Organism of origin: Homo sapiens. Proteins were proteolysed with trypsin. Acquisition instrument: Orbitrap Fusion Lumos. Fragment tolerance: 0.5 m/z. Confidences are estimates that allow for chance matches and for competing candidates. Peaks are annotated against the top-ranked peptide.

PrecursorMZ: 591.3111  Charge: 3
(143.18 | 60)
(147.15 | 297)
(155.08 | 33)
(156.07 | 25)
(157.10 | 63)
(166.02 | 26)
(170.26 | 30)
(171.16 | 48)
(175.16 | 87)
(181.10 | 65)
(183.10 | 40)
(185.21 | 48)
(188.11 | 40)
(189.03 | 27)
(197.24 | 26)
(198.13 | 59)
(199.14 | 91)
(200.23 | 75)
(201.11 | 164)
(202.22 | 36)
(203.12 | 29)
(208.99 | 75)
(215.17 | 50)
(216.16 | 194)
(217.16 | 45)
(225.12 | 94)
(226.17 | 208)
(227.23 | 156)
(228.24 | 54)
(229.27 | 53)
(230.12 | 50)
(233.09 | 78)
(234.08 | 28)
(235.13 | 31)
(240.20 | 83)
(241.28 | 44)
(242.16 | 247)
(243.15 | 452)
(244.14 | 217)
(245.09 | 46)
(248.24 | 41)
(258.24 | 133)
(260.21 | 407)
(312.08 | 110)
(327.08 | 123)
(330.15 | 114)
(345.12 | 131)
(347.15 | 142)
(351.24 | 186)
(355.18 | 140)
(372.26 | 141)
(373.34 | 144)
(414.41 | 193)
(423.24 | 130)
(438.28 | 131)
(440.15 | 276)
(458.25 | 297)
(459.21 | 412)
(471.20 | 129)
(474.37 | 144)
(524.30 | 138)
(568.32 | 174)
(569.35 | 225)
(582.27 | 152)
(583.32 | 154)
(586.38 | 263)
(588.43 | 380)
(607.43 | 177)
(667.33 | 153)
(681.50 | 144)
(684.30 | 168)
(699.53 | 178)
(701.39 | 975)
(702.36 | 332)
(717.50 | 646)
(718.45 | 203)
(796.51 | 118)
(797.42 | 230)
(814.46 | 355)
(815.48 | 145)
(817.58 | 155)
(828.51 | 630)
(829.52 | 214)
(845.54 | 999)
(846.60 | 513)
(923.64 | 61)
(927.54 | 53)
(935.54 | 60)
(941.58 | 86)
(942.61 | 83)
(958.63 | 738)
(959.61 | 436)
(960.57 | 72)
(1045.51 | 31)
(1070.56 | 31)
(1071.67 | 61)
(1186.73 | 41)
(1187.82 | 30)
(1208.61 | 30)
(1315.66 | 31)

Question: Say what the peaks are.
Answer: 147.15 (y1), 215.17 (a2), 225.12 (b2-H2O), 226.17 (b2-NH3), 242.16 (y2-H2O), 243.15 (b2), 260.21 (y2), 330.15 (b3), 373.34 (y3), 414.41 (y7-H2O^2), 423.24 (y7^2), 440.15 (b4-H2O), 458.25 (b4), 474.37 (y4), 568.32 (b5-H2O), 569.35 (b5-NH3), 586.38 (b5), 588.43 (y5), 684.30 (b6-NH3), 699.53 (y6-H2O), 701.39 (b6), 702.36 (b6 M+1), 717.50 (y6), 718.45 (y6 M+1), 797.42 (b7-NH3), 814.46 (b7), 815.48 (b7 M+1), 828.51 (y7-NH3), 845.54 (y7), 846.60 (y7 M+1), 927.54 (b8), 941.58 (y8-NH3), 958.63 (y8), 959.61 (y8 M+1), 1071.67 (y9), 1186.73 (y10), 1187.82 (y10 M+1)

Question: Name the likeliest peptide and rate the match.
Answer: NQSQQDILQENTILK
Posterior probability: 99%

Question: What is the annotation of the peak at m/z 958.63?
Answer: Ion y8 is the peak at m/z 958.63: the last 8 residues (LQENTILK), charge 1+.

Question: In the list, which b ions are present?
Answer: b2, b3, b4, b5, b6, b7 and b8.

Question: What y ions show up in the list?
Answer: y1, y2, y3, y4, y5, y6, y7, y8, y9 and y10.

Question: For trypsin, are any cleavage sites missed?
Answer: There are none.